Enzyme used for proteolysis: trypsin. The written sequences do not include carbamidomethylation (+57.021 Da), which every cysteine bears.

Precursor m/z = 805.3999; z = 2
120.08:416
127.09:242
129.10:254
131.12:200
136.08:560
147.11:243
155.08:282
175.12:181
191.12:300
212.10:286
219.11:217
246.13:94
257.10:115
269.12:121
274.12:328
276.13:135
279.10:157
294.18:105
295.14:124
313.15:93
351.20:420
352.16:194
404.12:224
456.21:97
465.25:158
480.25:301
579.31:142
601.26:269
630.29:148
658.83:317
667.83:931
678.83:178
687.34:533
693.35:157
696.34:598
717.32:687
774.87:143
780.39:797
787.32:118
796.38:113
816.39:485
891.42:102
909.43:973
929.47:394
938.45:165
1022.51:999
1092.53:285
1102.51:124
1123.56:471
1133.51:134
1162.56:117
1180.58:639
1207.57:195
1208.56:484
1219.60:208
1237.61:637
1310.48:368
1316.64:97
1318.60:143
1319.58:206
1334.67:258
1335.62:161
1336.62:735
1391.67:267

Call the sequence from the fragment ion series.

The 2+ precursor ion, m/z 805.3999, has neutral mass 1608.785 Da.

y series, reading in from the C-terminus, initial value water plus a proton (19.018):
y1 147.11: +128.09 = K
y2 294.18: +147.07 = F
y3 351.20: +57.02 = G
y4 480.25: +129.05 = E
y5 579.31: +99.06 = V
y6 693.35: +114.04 = N
y7 780.39: +87.04 = S
y8 909.43: +129.04 = E
y9 1022.51: +113.08 = L/I
y10 1123.56: +101.05 = T
y11 1180.58: +57.02 = G
y12 1237.61: +57.03 = G
y13 1334.67: +97.06 = P
Delta mass, final y ion to intact peptide (MH+): 275.12 = a mass that would fit F + Q, or K + M(+15.99)

b series, read from the N-terminus, beginning at a proton (1.007):
b2 219.11: +218.10 = a mass that would fit A + F
b3 276.13: +57.02 = G

So far the sequence reads [218.10 Da]GPGGTLESNVEGFK, with masses in place of the unread parts. L = Leu or Ile.

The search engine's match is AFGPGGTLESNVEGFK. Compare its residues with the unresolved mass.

218.10 = AF (calculated 218.106)
Peptide mass: 1608.778 Da (calculated).

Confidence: high
Ions assigned: y1 = 147.11; y2 = 294.18; y3 = 351.20; y4 = 480.25; y5 = 579.31; y6 = 693.35; y7 = 780.39; y8 = 909.43; y9 = 1022.51; y10 = 1123.56; y11 = 1180.58; y12 = 1237.61; y13 = 1334.67; y13^2 = 667.83; y14 = 1391.67; y14^2 = 696.34; b2 = 219.11; b3 = 276.13; y1-18 = 129.10; y8-18 = 891.42; y12-18 = 1219.60; y13-18 = 1316.64; y13-18^2 = 658.83; y14-18^2 = 687.34; a2 = 191.12; internal GP-28 = 127.09; internal GP = 155.08; internal GPG = 212.10; internal GPGG = 269.12; internal PGGT = 313.15; imm(F) = 120.08